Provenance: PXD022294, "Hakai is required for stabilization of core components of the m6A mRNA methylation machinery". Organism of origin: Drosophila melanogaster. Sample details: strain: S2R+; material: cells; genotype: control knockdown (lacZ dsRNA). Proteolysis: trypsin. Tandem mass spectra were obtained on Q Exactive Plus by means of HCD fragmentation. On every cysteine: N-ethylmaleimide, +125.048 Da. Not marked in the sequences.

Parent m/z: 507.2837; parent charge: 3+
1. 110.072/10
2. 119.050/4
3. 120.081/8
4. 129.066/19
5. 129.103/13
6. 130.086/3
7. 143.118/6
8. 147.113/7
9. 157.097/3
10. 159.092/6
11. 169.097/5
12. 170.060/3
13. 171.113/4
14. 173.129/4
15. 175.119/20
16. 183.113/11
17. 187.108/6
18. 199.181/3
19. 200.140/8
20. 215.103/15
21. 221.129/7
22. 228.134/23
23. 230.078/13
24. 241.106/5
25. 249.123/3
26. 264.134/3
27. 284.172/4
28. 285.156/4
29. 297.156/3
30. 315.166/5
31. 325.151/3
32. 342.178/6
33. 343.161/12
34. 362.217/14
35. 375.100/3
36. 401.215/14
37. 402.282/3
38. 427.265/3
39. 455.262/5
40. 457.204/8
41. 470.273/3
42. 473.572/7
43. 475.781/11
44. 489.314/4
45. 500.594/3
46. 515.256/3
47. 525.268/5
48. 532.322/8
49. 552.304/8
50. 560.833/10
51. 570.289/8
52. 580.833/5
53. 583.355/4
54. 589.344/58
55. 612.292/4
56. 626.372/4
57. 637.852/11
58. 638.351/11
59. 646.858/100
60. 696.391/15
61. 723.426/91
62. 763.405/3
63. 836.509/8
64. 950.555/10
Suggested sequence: GAVDGGLNIPHSVKR 99%
Elemental formula: C65H110N22O20
Calculated mass: 1518.8267 Da
Intensity explained: 78%
Protein's organism: Drosophila melanogaster
Precursor neutral mass: 1518.829 Da
What each peak is: 175.119 (y1) | 402.282 (y3) | 489.314 (y4) | 626.372 (y5) | 723.426 (y6) | 362.217 (y6++) | 836.509 (y7) | 950.555 (y8) | 475.781 (y8++) | 532.322 (y9++) | 560.833 (y10++) | 589.344 (y11++) | 646.858 (y12++) | 696.391 (y13++) | 129.066 (b2) | 228.134 (b3) | 343.161 (b4) | 457.204 (b6) | 570.289 (b7) | 580.833 (y11-NH3++) | 637.852 (y12-H2O++) | 638.351 (y12-NH3++) | 325.151 (b4-H2O) | 200.140 (a3) | 315.166 (a4) | 143.118 (internal-AV-CO) | 169.097 (internal-SV-H2O) | 171.113 (internal-AV) | 187.108 (internal-SV) | 215.103 (internal-VD) | 230.078 (internal-DGG) | 285.156 (internal-GLN) | 342.178 (internal-GGLN) | 110.072 (H immonium)